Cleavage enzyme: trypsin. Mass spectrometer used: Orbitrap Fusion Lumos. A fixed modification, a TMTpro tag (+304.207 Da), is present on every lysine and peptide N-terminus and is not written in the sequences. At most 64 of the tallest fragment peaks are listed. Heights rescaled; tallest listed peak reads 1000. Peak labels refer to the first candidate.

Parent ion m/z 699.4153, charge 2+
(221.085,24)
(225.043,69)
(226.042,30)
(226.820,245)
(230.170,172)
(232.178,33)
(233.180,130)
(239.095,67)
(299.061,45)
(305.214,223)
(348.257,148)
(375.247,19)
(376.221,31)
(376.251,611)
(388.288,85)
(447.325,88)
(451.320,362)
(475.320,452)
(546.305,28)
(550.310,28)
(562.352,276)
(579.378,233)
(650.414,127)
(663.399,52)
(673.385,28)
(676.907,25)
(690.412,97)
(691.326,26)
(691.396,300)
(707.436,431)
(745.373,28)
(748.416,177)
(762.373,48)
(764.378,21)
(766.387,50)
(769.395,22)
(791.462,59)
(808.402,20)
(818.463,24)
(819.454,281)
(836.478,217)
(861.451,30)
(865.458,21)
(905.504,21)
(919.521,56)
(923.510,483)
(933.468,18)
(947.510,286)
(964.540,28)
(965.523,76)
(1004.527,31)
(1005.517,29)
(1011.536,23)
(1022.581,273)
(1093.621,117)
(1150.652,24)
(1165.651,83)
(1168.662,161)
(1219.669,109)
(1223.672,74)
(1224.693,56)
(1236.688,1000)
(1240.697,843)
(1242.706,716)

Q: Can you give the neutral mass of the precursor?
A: The neutral mass is 1396.816 Da, from (m/z − 1.00728) × 2.

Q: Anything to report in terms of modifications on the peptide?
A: No.

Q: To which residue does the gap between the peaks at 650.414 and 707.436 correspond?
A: The peaks are 57.022 apart, matching glycine (G) with residue mass 57.021.

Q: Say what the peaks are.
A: y(1) at 451.320 | y(2) at 579.378 | y(3) at 650.414 | y(4) at 707.436 | y(5) at 836.478 | y(6) at 923.510 | y(7) at 1022.581 | b(1) at 376.251 | b(2) at 475.320 | b(3) at 562.352 | b(4) at 691.396 | b(5) at 748.416 | b(6) at 819.454 | b(7) at 947.510 | y(5)-H2O at 818.463 | y(6)-H2O at 905.504 | b(4)-H2O at 673.385 | a(1) at 348.257 | a(2) at 447.325 | a(4) at 663.399 | a(6) at 791.462 | a(7) at 919.521 | precursor-H2O++ at 690.412 | intact tag at 305.214

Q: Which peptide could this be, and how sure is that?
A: {"AVSEGAQK": "99%"}

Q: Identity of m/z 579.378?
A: The m/z 579.378 peak is y(2), meaning the last 2 residues (QK), charge 1+.

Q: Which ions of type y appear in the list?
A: y1, y2, y3, y4, y5, y6 and y7.

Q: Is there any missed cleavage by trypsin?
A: Missed sites: 0.

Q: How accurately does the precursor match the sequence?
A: Since the calculated m/z is 699.4158, the error works out to -0.8 ppm.